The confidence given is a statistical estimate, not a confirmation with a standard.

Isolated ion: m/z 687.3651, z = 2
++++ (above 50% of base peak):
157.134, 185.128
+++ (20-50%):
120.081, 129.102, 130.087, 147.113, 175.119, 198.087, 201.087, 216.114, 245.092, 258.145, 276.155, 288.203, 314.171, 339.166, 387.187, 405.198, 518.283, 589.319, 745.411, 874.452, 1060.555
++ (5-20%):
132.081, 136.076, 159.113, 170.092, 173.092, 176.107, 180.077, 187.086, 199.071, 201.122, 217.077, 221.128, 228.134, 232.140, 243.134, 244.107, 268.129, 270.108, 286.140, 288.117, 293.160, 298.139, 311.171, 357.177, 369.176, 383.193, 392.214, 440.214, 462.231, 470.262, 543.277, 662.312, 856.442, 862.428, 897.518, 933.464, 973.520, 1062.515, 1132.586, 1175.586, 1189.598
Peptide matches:
1) LAESVEK[Formyl]AIEEK, probability 0.90
PTMs: formylation on K7
Elemental formula: C59H100N14O23
Error: +5.1 ppm
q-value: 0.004
Observed mass: 1372.716 Da
Fragment assignments: 185.128 (b2+) | 157.134 (a2+) | 874.452 (y7+) | 387.187 (y3-H2O+) | 589.319 (y5+) | 129.102 (y1-H2O+) | 1060.555 (y9+) | 745.411 (y6+) | 518.283 (y4+) | 405.198 (y3+) | 147.113 (y1+) | 201.087 (int(AE)) | 276.155 (y2+) | 314.171 (b3+) | 339.166 (int(EK[Formyl]A-H2O)) | 130.087 (y1-NH3+) | 258.145 (y2-H2O+) | 973.520 (y8+) | 357.177 (int(EK[Formyl]A)) | 270.108 (int(AES-H2O)) | 1189.598 (y10+) | 286.140 (int(EK[Formyl])) | 856.442 (b8+) | 383.193 (b4-H2O+) | 268.129 (int(EK[Formyl]-H2O)) | 470.262 (int(EK[Formyl]AI)) | 173.092 (int(AE-CO)) | 243.134 (int(IE)) | 288.117 (int(AES)) | 228.134 (int(K[Formyl]A))

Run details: Taxonomy: Mus musculus. The peptides come from proteins digested with trypsin. Instrument = Q Exactive; fragmentation = HCD.